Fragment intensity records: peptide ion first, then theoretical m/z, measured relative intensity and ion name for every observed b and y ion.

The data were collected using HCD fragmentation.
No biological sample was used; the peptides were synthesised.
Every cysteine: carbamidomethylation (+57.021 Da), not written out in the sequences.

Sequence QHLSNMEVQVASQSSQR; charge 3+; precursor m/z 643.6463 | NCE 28
[175.119,11](y1) [390.210,11](y3) [420.687,20](b7^2+) [470.221,20](b8^2+) [477.242,29](y4)
[495.752,3](y9^2+) [534.251,23](b9^2+) [580.284,6](b5) [583.785,3](b10^2+) [605.300,17](y5)
[619.303,3](b11^2+) [692.332,77](y6) [711.324,11](b6) [763.369,100](y7) [840.367,49](b7)
[862.438,40](y8) [939.435,26](b8) [990.496,23](y9) [1067.494,17](b9)

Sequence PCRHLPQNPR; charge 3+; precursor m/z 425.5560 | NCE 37
[175.119,17](y1) [207.600,1](b3^2+) [258.091,6](b2) [272.172,22](y2) [276.129,15](b4^2+)
[306.167,19](y5^2+) [332.671,4](b5^2+) [381.197,2](b6^2+) [386.215,17](y3) [414.192,43](b3)
[502.248,2](b8^2+) [509.289,3](y8^2+) [514.273,36](y4) [551.251,47](b4) [589.304,23](y9^2+)
[611.326,100](y5) [664.335,11](b5) [724.410,7](y6) [861.469,6](y7)

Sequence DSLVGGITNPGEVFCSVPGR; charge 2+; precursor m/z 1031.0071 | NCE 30
[175.119,6](y1) [203.066,4](b2) [232.140,2](y2) [316.150,24](b3) [329.193,77](y3)
[415.219,8](b4) [428.262,9](y4) [472.240,3](b5) [515.294,11](y5) [529.262,12](b6)
[602.793,10](y11^2+) [642.346,6](b7) [675.324,14](y6) [743.393,4](b8) [822.393,21](y7)
[857.436,3](b9) [921.461,18](y8) [1050.504,6](y9) [1107.525,9](y10) [1204.578,100](y11)
[1318.621,28](y12) [1419.669,47](y13) [1532.753,4](y14) [1589.774,6](y15) [1646.796,23](y16)
[1745.864,2](y17)

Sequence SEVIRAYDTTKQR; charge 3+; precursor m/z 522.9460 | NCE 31
[175.119,4](y1) [216.140,1](y3^2+) [217.082,36](b2) [266.664,5](y4^2+) [293.171,2](b5^2+)
[303.178,6](y2) [316.150,4](b3) [317.188,21](y5^2+) [374.701,2](y6^2+) [431.272,13](y3)
[532.320,11](y4) [569.802,7](y9^2+) [585.336,1](b5) [626.344,41](y10^2+) [633.368,12](y5)
[656.373,4](b6) [675.878,100](y11^2+) [740.399,15](y12^2+) [748.395,6](y6) [819.436,3](b7)
[934.463,14](b8) [982.495,1](y8) [1035.510,2](b9) [1136.558,1](b10)

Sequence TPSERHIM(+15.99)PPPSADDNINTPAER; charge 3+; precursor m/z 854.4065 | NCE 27
[175.119,2](y1) [199.108,2](b2) [411.217,2](b7^2+) [472.251,6](y4) [484.735,18](b8^2+)
[533.261,9](b9^2+) [573.299,2](y5) [581.787,4](b10^2+) [673.830,2](b12^2+) [687.342,9](y6)
[700.326,2](y13^2+) [708.342,2](b6) [709.348,4](b13^2+) [748.852,12](y14^2+) [766.862,2](b14^2+)
[797.379,100](y15^2+) [800.426,2](y7) [821.426,8](b7) [824.375,6](b15^2+) [870.896,8](y16^2+)
[881.397,3](b16^2+) [914.469,4](y8) [937.939,6](b17^2+) [968.462,49](b8) [995.968,3](y18^2+)
[1029.496,3](y9) [1045.484,3](b19^2+) [1144.523,4](y10) [1182.056,2](y21^2+) [1215.560,3](y11)
[1302.592,2](y12) [1399.645,6](y13) [1496.698,3](y14) [1593.750,5](y15)